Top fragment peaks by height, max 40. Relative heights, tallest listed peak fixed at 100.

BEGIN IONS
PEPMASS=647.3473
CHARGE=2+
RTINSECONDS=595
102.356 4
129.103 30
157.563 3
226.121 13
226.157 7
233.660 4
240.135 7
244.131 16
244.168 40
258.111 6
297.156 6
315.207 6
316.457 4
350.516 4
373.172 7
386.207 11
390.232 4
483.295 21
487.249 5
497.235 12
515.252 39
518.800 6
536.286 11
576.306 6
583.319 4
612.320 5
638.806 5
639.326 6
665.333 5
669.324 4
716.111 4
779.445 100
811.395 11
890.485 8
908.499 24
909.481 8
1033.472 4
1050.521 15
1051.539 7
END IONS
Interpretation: AADKEPQAPAAPK (99%)
Modified residues: none
Precursor error: +5.9 ppm
Intensity explained: 84%
Cleavages seen: 7 of 12
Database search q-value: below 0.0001
Source protein: Thioredoxin reductase (C3Y92_14245, A0A4P6HQA0)
Neutral mass: 1292.680 Da
Assigned peaks: 129.103 (y1-H2O), 226.121 (PQ internal), 226.157 (y2-H2O), 240.135 (APA internal), 244.131 (DK internal), 244.168 (y2), 258.111 (b3), 297.156 (PQA internal), 315.207 (y3), 373.172 (DKE internal), 386.207 (b4), 390.232 (y8++), 483.295 (y5), 497.235 (b5-H2O), 515.252 (b5), 518.800 (y10++), 536.286 (PQAPAA internal), 576.306 (y11++), 779.445 (y8), 811.395 (b8), 890.485 (y9-H2O), 908.499 (y9), 1050.521 (b11)

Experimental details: Sample details: material: cells; genotype: wild type; treatment: electron donor: methanol; dose: 20 mM; medium: sulfate basal medium with cobalt and vitamin B12; time: mid-exponential phase. For digestion, trypsin was used. Instrument and fragmentation method: Orbitrap Exploris 480, HCD.